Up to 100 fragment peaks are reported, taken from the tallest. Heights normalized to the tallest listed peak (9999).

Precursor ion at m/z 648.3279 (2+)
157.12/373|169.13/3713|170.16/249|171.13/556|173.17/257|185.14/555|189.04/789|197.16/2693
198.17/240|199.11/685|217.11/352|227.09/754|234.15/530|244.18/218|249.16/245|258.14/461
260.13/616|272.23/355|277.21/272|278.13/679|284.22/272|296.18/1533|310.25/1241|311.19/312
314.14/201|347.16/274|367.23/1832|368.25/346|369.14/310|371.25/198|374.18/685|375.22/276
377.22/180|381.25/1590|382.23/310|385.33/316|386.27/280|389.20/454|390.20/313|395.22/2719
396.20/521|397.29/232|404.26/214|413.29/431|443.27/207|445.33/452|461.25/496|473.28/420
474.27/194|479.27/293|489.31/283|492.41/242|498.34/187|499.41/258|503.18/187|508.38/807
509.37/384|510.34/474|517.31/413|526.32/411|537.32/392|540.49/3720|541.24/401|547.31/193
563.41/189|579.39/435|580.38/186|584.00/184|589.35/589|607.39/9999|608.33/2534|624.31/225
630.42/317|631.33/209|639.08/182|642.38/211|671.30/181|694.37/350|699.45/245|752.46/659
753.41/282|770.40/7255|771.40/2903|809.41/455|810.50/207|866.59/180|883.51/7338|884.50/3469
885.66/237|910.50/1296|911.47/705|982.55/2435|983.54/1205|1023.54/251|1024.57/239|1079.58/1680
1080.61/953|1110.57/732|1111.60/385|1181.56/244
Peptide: ESPVLYPEFSK
Assignment confidence: 99%
Elemental formula: C61H90N12O19 | Theoretical neutral mass: 1294.6445 Da | Intensity explained: 63% | Backbone bonds with an ion: 8 of 10
Labelled peaks: y2 234.15, y3 381.25, y4 510.34, y5 607.39, y6 770.40, y7 883.51, y8 982.55, y9 1079.58, y9^2 540.49, b3 314.14, b4 413.29, b5 526.32, y5-H2O 589.35, y6-H2O 752.46, b2-H2O 199.11, b3-H2O 296.18, b4-H2O 395.22, b5-H2O 508.38, a2 189.04, a4 385.33, y3 M+1 382.23, b4-H2O M+1 396.20, y5 M+1 608.33, y6 M+1 771.40, y7 M+1 884.50, y8 M+1 983.54, y9 M+1 1080.61

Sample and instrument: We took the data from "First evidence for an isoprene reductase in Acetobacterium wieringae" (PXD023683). Cleaved with trypsin. Mass spectrometer: Orbitrap Fusion Lumos. Fragmentation method: HCD. Expect fragment mass errors of up to 0.5 m/z.